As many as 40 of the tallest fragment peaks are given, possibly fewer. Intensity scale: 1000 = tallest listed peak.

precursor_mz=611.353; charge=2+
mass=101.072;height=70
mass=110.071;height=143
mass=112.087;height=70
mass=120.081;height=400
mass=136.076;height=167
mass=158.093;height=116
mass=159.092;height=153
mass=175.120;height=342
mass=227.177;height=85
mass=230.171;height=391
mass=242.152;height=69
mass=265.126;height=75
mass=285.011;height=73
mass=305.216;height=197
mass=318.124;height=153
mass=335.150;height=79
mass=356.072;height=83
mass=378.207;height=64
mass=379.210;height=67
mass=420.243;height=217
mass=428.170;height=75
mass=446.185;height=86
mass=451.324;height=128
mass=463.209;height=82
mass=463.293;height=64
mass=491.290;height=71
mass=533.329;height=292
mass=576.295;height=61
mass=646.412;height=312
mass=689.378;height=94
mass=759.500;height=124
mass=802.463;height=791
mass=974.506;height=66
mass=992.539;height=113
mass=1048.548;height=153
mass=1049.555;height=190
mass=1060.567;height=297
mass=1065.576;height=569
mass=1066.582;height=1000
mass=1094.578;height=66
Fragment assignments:
| m/z | ion |
|---|---|
| 101.072 | immonium Q |
| 112.087 | immonium R-NH3 |
| 158.093 | y1-NH3 |
| 175.120 | y1 |
| 305.216 | intact tag |
| 318.124 | y2-NH3 |
| 335.150 | y2 |
| 420.243 | b1 |
| 446.185 | y3-NH3 |
| 463.209 | y3 |
| 533.329 | b2 |
| 576.295 | y4 |
| 646.412 | b3 |
| 689.378 | y5 |
| 759.500 | b4 |
| 802.463 | y6 |
Plausible peptides: {"(+304.21)-DIILQC(+57.02)R": "strong"}
Theoretical neutral mass: 1220.6872 Da
Cleavages seen: 6 of 6
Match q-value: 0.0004
Order not fixed by the main ion series: none

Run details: Taxon: Mus musculus. Experimental condition: material: medial prefrontal cortex. Digestion was done with trypsin. Run on Orbitrap Fusion Lumos.